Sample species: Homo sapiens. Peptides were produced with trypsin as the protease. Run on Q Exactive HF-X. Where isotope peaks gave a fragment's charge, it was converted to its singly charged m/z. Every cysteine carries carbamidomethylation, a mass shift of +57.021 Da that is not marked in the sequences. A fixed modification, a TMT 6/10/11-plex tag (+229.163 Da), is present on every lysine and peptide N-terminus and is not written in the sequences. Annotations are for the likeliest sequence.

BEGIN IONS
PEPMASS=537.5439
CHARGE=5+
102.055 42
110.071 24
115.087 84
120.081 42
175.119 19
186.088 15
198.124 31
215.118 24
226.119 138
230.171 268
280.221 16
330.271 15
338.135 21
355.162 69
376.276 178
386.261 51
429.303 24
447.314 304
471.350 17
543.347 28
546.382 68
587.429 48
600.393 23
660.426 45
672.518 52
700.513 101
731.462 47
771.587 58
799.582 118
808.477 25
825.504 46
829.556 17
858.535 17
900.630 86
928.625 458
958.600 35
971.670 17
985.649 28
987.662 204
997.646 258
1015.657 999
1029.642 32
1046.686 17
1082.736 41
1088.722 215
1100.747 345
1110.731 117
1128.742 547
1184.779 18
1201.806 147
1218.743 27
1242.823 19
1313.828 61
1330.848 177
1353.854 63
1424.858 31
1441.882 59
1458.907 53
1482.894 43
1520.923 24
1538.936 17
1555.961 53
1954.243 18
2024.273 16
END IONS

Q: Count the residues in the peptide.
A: 16 residues.

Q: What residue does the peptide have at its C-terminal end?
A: That is lysine (K).

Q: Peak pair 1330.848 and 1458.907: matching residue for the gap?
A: Observed difference: 128.059. Matching residue: glutamine (Q). Residue mass: 128.059.

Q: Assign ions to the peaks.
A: y1 376.276, y2 447.314, y3 546.382, y4 660.426, y5 731.462, y6 1088.722, y7 1201.806, y8 1330.848, y9 1458.907, y10 1555.961, b1 587.429, b2 700.513, b3 799.582, b4 928.625, b5 1015.657, b6 1128.742, b8 1353.854, b9 1482.894, b12 2024.273, y2-H2O 429.303, y7-NH3 1184.779, y8-NH3 1313.828, y9-NH3 1441.882, y10-NH3 1538.936, b5-H2O 997.646, b6-H2O 1110.731, a2 672.518, a3 771.587, a4 900.630, a5 987.662, a6 1100.747, internal AN 186.088, internal PQ-CO 198.124, internal PQ 226.119, internal PQE 355.162, internal IK 471.350, internal KAN 543.347, internal EIK 600.393, internal PQEIK 825.504, immonium E 102.055, intact tag 230.171

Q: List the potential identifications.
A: KLVESLPQEIKANVAK
Confidence: firm